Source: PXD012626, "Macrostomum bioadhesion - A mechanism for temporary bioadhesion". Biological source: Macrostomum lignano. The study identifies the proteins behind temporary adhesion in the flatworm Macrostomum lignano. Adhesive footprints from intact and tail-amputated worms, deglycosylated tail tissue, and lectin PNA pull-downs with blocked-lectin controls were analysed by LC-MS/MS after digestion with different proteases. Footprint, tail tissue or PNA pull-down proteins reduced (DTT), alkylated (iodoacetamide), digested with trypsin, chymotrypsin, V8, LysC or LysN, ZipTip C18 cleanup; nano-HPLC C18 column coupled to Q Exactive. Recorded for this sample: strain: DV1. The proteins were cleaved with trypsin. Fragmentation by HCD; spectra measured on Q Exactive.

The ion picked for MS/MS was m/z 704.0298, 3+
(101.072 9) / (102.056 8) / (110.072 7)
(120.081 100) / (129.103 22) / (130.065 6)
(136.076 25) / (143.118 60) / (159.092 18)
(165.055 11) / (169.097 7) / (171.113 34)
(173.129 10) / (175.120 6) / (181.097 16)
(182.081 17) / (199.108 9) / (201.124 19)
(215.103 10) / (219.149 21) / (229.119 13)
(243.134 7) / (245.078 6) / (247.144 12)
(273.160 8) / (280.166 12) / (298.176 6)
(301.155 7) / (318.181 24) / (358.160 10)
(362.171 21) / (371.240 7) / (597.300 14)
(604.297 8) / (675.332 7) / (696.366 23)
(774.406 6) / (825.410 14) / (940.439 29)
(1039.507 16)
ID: AVFVDLEPTVVDEVRTGTY (almost certain, 99%)
Modified residues: none
Formula: C95H148N22O32
Calculated mass: 2109.0630 Da
Mass error: +2.2 ppm
Bonds covered: 9 of 18
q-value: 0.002
Precursor neutral mass: 2109.068 Da
Residues the ladder does not order: A1-V2, V4-E7, P8-V10, R15-T18
Fragment assignments: 102.056 Imm-E, 120.081 Imm-F, 136.076 Imm-Y, 143.118 a2, 171.113 b2, 173.129 TV-CO internal, 181.097 PT-H2O internal, 182.081 y1, 199.108 PT internal, 201.124 TV internal, 215.103 VD internal, 219.149 VF-CO internal, 229.119 DL internal, 243.134 LE internal, 245.078 DE internal, 247.144 VF internal, 280.166 PTV-H2O internal, 298.176 PTV internal, 318.181 b3, 358.160 DLE internal, 362.171 FVD internal, 597.300 y5, 696.366 y6, 774.406 b7, 825.410 y7, 940.439 y8, 1039.507 y9